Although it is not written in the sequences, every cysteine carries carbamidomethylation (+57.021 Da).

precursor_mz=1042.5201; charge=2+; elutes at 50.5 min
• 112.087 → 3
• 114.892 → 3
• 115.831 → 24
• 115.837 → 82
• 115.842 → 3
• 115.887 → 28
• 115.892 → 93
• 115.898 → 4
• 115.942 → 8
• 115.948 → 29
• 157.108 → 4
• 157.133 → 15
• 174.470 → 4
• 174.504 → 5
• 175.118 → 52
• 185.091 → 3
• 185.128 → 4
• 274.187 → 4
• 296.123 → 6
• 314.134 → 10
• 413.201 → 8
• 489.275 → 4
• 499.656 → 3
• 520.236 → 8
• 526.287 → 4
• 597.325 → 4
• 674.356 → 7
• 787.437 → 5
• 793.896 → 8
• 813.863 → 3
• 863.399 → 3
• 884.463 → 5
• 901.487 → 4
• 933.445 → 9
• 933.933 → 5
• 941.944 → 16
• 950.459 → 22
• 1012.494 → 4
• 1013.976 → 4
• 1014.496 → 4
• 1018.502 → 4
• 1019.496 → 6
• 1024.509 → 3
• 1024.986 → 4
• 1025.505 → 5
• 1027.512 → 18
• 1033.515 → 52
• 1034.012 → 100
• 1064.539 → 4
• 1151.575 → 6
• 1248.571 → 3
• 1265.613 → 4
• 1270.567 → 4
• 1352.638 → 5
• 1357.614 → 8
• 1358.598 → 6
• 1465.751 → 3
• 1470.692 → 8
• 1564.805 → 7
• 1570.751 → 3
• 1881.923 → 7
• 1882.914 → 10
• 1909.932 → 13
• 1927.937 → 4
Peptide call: AIPSEVLSNSYNLGQSQVR and a sodium ion in place of a proton (+21.982 Da), position not fixed by the fragments (confidence 0.90)
Source protein: Soybean glycinin A3-B4 subunit (Q39858) | Species: Glycine max
Marked peaks: 175.118 y1; 274.187 y2; 489.275 y4; 674.356 y6; 787.437 y7; 901.487 y8; 1064.539 y9; 1151.575 y10; 1265.613 y11; 1352.638 y12; 1465.751 y13; 1564.805 y14; 950.459 y17(2+); 185.128 b2; 520.236 b5; 1909.932 b18; 157.108 y1-18; 884.463 y8-17; 1881.923 y17-18; 941.944 y17-17(2+); 157.133 a2; 1033.515 prec-18(2+); 1034.012 prec-17(2+); 185.091 internal-PS; 112.087 immonium R-17; 1882.914 y17-18 isotope

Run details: Sample details: organism: Glycine max; material: soybean protein isolate; extract: alkaline extraction, acid precipitation, soluble at pH 7.2, ultrafiltration 3 kDa. The peptides come from proteins digested with trypsin. Acquisition details: instrument Orbitrap Exploris 480, fragmentation HCD.